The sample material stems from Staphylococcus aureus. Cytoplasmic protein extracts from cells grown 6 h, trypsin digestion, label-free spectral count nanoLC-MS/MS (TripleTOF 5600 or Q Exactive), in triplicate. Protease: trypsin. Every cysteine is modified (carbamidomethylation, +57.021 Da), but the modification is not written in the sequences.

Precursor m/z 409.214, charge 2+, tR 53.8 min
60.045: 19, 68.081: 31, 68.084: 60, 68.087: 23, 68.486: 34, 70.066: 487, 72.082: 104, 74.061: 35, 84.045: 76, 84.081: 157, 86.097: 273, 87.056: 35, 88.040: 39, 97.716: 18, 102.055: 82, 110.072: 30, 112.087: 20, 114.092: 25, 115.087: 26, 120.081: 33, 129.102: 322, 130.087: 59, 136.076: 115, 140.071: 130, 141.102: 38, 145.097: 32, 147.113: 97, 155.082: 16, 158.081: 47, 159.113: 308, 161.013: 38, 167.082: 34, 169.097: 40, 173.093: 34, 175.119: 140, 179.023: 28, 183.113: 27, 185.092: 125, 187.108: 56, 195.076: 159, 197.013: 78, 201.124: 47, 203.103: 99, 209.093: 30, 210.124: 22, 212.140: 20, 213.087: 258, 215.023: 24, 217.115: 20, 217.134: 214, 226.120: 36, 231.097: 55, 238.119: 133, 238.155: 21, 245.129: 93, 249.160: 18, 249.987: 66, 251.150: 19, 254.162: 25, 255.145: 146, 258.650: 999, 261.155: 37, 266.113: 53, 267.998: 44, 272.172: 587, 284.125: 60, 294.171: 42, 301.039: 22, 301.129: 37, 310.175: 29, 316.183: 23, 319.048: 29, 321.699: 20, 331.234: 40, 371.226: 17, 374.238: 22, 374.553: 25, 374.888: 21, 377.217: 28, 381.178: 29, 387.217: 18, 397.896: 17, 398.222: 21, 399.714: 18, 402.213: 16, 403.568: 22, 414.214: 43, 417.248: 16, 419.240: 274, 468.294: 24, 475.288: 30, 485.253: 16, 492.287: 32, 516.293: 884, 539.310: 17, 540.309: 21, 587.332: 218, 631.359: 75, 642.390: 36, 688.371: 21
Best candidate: ETAPFPR
How sure: 99%
Chemical formula: C37H56N10O11; Share of listed intensity explained: 57%; Bond coverage: 5 of 6; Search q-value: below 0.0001; Protein's organism: Staphylococcus aureus; Order taken from the database: E1-T2
Peak identities:
y1 175.12
y2 272.17
y3 419.24
y4 516.29
y4^2+ 258.65
y5 587.33
y5^2+ 294.17
b2 231.10
y2-H2O 254.16
y2-NH3 255.15
y3-NH3 402.21
b2-H2O 213.09
b3-H2O 284.13
b4-H2O 381.18
a1 102.06
a2 203.10
int(AP-CO) 141.10
int(TA-CO) 145.10
int(TA-H2O) 155.08
int(AP) 169.10
int(TA) 173.09
int(PF-CO) 217.13
int(PF) 245.13
imm(P) 70.07
imm(T) 74.06
imm(E-H2O) 84.05
imm(R-NH3) 112.09
imm(F) 120.08